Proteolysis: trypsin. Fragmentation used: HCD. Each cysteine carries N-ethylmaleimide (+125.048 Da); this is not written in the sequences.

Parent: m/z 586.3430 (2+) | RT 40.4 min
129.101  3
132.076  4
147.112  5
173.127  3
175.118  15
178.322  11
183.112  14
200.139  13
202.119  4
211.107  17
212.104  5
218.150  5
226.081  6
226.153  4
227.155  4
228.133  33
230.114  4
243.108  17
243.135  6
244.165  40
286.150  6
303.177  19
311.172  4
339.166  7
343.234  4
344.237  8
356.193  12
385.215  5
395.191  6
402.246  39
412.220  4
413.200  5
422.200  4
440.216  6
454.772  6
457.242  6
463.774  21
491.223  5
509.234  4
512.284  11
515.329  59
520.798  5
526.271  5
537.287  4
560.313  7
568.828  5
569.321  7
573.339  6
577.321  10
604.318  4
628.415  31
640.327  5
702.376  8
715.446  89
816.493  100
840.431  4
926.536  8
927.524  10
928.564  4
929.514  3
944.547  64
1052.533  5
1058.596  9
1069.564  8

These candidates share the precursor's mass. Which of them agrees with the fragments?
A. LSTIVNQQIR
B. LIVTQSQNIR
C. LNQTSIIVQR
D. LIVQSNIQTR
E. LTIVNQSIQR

Answer: C

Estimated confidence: near certain
Identified fragments: 816.493: y7, 715.446: y6, 944.547: y8, 515.329: y4, 402.246: y3, 228.133: b2, 628.415: y5, 463.774: y8-H2O²⁺, 303.177: y2, 243.108: internal-NQ, 211.107: b2-NH3, 175.118: y1, 200.139: a2, 356.193: b3, 927.524: y8-NH3, 1058.596: y9, 926.536: y8-H2O, 339.166: b3-NH3, 457.242: b4, 286.150: y2-NH3, 440.216: b4-NH3, 640.327: b6-NH3, 212.104: internal-QT-H2O, 385.215: y3-NH3, 520.798: y9-H2O²⁺, 202.119: internal-QT-CO, 230.114: internal-QT